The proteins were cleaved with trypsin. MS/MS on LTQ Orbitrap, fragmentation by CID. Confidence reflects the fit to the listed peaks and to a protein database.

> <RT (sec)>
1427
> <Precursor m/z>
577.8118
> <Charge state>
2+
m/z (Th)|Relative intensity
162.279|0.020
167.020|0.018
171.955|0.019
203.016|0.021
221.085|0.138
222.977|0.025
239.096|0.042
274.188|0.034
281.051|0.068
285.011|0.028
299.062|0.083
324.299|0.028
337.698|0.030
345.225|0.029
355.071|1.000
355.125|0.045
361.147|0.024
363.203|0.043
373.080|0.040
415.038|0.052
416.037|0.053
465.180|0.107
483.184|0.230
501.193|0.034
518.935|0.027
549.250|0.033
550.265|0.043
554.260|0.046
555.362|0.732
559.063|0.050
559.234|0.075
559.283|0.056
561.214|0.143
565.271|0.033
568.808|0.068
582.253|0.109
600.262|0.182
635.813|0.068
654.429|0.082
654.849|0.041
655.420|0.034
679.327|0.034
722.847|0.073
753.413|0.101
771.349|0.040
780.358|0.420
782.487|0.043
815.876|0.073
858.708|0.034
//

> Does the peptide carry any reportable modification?
Nope.

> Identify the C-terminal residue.
Arginine, R.

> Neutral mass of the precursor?
1153.609 Da [(m/z − 1.00728) × 2].

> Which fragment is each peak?
y2 +VR at 274.19; y3 +A at 345.23; y5 +PL at 555.36; y6 +V at 654.43; y7 +Q at 782.49; b4 at 501.19; b5 +V at 600.26; b3-18 at 355.13; b4-18 at 483.18; b5-18 at 582.25; precursor-18(2+) at 568.81

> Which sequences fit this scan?
EDQQVPLAVR
Certainty: confident, 99%